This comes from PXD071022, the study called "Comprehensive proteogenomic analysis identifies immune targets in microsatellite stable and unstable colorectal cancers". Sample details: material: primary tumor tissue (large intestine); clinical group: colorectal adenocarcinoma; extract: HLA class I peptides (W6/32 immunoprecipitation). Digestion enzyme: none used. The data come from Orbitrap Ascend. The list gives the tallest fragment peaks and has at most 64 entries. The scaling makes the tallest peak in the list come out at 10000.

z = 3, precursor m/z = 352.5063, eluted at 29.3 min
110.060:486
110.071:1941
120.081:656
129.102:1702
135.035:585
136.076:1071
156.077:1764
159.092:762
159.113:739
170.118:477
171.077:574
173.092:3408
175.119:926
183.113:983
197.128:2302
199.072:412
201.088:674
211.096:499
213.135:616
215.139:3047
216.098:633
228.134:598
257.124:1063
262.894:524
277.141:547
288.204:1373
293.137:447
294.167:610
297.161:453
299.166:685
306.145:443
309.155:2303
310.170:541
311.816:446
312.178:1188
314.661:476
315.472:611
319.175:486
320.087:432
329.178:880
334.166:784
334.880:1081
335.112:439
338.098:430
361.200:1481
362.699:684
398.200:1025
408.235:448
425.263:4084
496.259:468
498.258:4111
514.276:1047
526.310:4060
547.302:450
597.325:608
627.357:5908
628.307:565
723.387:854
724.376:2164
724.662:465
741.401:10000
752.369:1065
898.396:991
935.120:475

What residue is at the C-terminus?
It is histidine (H).

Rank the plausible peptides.
NEQSVWRH 0.98

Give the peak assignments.
156.077 y1, 312.178 y2, 498.258 y3, 597.325 y4, 299.166 y4 2+, 294.167 y2-H2O, 334.166 y5-NH3 2+, 398.200 y6-NH3 2+, 216.098 a2, 110.071 immonium H, 159.092 immonium W